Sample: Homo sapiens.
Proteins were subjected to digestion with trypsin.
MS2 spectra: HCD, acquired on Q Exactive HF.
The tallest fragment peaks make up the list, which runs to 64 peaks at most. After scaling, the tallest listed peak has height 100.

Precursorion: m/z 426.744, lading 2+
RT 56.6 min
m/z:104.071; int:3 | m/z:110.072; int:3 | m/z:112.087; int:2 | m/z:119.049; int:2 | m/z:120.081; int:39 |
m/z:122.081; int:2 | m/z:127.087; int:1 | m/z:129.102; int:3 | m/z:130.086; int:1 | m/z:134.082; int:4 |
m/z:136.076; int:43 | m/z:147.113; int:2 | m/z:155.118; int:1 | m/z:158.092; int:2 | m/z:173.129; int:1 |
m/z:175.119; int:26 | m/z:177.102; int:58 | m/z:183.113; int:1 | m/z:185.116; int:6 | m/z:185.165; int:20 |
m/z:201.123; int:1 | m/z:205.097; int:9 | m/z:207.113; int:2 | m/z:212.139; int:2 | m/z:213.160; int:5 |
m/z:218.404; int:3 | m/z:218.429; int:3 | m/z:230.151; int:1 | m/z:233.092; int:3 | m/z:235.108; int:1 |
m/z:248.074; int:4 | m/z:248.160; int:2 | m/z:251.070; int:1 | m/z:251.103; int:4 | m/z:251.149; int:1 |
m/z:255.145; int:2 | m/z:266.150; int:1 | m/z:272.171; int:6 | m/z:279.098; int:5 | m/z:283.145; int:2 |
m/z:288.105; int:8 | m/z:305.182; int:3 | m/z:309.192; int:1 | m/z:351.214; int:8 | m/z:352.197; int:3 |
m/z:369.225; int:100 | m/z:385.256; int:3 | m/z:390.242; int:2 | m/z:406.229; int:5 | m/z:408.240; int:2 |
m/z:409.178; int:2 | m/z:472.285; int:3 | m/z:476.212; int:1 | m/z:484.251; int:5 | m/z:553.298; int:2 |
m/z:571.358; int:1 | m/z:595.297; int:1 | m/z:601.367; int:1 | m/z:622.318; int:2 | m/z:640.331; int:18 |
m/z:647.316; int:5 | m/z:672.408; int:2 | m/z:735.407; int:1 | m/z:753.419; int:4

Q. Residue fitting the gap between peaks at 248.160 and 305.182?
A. The gap comes to 57.022. The residue that fits is glycine (G), residue mass 57.021.

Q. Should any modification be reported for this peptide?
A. No modification to report.

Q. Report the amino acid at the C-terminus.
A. That is lysine (K).

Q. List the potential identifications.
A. VLSFTGTK - 0.99

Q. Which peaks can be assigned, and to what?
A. 120.081 is imm(F) | 129.102 is y1-H2O | 130.086 is y1-NH3 | 147.113 is y1 | 185.165 is a2 | 213.160 is b2 | 230.151 is y2-H2O | 248.160 is y2 | 305.182 is y3 | 406.229 is y4 | 553.298 is y5 | 622.318 is y6-H2O | 640.331 is y6 | 735.407 is y7-H2O | 753.419 is y7